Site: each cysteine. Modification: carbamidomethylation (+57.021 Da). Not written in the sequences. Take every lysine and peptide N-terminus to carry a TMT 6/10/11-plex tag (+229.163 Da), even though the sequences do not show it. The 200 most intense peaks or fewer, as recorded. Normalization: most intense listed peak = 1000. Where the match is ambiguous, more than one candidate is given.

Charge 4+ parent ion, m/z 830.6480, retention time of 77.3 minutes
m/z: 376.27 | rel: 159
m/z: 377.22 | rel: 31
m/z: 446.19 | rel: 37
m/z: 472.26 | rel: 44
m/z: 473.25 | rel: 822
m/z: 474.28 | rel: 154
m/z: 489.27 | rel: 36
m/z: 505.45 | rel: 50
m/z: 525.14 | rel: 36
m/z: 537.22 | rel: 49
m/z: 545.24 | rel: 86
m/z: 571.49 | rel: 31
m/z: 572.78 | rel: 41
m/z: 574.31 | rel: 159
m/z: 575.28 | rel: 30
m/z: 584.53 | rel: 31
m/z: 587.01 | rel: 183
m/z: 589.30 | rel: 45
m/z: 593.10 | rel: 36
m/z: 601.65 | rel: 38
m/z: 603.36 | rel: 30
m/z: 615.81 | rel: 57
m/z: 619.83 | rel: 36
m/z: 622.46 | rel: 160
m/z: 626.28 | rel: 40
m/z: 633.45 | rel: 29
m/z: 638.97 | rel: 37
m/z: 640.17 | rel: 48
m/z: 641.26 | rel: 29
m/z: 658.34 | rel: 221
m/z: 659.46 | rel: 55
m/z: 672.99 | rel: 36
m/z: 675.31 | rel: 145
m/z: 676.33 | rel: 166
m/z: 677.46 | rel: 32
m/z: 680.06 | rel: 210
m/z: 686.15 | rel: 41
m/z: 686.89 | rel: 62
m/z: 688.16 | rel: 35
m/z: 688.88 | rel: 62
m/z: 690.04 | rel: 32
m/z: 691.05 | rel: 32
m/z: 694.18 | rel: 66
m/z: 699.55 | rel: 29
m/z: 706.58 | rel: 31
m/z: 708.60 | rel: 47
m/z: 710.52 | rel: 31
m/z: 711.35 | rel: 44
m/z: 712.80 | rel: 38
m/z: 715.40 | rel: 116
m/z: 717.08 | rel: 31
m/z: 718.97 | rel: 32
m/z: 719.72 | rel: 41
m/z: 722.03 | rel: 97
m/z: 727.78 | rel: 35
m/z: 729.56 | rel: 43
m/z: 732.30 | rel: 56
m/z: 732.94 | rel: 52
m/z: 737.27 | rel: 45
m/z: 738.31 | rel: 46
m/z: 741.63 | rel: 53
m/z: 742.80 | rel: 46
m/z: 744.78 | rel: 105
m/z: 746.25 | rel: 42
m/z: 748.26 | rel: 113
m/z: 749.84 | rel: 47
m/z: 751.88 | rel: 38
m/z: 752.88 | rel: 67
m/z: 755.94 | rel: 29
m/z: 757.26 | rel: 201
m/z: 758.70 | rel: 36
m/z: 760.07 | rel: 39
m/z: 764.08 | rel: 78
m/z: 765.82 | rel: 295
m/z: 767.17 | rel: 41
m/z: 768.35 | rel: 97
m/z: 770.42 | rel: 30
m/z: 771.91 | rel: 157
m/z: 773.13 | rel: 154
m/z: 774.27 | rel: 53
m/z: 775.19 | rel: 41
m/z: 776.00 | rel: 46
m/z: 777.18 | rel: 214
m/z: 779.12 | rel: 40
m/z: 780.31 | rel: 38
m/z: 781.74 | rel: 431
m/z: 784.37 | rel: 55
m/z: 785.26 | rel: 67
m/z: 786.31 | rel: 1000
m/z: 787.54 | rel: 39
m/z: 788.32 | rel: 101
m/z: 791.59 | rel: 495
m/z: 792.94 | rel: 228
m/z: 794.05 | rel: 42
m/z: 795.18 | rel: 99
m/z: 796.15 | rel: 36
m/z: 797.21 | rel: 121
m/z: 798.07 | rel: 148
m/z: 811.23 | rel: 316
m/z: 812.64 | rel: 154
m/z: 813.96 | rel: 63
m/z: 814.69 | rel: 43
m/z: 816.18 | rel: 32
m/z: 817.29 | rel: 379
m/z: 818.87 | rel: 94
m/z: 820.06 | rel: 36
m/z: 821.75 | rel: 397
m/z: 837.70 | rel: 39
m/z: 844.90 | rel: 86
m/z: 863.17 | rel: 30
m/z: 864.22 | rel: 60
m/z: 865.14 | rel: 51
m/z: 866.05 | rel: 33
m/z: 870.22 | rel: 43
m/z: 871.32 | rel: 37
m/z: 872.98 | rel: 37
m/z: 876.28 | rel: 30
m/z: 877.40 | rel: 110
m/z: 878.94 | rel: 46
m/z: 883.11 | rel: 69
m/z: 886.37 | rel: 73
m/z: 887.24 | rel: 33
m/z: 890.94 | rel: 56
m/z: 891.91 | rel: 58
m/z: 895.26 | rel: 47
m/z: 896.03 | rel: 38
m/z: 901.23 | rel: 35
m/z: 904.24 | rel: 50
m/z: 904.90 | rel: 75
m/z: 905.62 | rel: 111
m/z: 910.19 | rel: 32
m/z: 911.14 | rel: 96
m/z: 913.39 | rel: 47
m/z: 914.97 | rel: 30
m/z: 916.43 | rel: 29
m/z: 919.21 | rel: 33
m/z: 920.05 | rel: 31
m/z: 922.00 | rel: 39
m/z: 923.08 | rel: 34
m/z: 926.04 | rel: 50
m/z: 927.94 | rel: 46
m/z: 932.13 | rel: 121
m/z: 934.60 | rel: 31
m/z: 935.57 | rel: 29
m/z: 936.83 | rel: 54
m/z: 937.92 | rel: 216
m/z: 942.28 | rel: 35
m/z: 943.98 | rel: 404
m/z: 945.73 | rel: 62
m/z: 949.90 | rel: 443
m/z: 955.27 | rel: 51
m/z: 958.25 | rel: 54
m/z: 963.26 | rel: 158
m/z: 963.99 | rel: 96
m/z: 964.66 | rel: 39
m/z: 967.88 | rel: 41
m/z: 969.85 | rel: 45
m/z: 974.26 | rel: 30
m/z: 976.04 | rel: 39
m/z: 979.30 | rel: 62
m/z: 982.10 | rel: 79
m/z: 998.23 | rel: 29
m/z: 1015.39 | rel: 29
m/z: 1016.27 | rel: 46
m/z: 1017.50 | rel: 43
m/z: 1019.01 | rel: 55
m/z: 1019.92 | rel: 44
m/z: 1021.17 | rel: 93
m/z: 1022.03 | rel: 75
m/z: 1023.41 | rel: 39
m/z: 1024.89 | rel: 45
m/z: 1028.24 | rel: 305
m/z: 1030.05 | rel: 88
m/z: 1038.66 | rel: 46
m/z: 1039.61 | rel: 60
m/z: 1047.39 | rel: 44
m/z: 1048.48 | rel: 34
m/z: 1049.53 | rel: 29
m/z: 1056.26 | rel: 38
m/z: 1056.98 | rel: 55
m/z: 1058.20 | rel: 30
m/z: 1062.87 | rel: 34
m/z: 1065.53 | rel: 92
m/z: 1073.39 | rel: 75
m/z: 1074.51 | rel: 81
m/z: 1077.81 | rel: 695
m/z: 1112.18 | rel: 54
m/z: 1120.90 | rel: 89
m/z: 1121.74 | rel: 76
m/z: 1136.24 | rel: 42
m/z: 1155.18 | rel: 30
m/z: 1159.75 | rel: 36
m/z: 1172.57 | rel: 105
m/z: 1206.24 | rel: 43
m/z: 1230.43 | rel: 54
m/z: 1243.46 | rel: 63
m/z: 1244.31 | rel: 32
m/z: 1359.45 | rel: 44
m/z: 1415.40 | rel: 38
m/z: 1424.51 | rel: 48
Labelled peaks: 376.27 (y1) | 377.22 (y1 iso1) | 473.25 (y2) | 474.28 (y2 iso1) | 545.24 (b3) | 574.31 (y3) | 575.28 (y3 iso1) | 622.46 (b10^2+) | 658.34 (b4) | 659.46 (b4 iso1) | 675.31 (y4) | 765.82 (b13^2+) | 768.35 (b5-H2O) | 786.31 (b5) | 963.26 (b16^2+) | 1028.24 (b17^2+) | 1030.05 (y17-H2O^2+) | 1065.53 (y18-H2O^2+) | 1074.51 (y18^2+) | 1077.81 (b18^2+) | 1120.90 (b19^2+) | 1172.57 (b9)
Shortlist: {"TDVIQGDDVADATS[Phospho]EVEVSSTSETTPK": 0.80, "TDVIQGDDVADAT[Phospho]SEVEVSSTSETTPK": 0.10}
The doubt is over which residue is modified.
Protein match: E3 SUMO-protein ligase RanBP2 (RANBP2, P49792)
Protein positions: 2480-2506
Species: Homo sapiens
Observed mass: 3318.563 Da

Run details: Organism(s): Homo sapiens. Sample details: strain: HEK293T; material: cells; extract: phosphopeptide enrichment (Fe-NTA); fraction: 3. Proteins were digested with trypsin. For these measurements the instrument was Orbitrap Fusion Lumos and fragmentation was done by CID. Expect fragment mass errors of up to 0.5 m/z.